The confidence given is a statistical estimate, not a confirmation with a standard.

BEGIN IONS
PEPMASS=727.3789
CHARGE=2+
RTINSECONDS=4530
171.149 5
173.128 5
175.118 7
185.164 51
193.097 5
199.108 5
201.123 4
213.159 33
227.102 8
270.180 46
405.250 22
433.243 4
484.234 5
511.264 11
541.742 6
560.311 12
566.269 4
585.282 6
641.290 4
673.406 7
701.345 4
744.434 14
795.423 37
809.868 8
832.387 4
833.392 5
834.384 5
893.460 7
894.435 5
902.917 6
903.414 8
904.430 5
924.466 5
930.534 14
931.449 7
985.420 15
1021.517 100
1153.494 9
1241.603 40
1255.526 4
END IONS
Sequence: VIGYPEPLTSSYK [confident]
Mods: none | Precursor mass error: -4.7 ppm | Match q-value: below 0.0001 | Organism: Cricetulus griseus | Observed mass: 1452.743 Da
Labelled peaks: a2 at 185.164, int(PE-CO) at 199.108, b2 at 213.159, int(PE) at 227.102, b3 at 270.180, a4 at 405.250, b4 at 433.243, y4 at 484.234, y9(2+) at 511.264, y5 at 585.282, y7 at 795.423, y8 at 924.466, y9 at 1021.517, y11 at 1241.603

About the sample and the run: The sample derives from Cricetulus griseus. Sample details: strain: CHO-K1 (monoclonal antibody producing); material: cells; medium: SFM-II; treatment: temperature shift to 31 °C. Proteins were cut into peptides with trypsin. Spectra from Orbitrap Eclipse, fragmentation method HCD.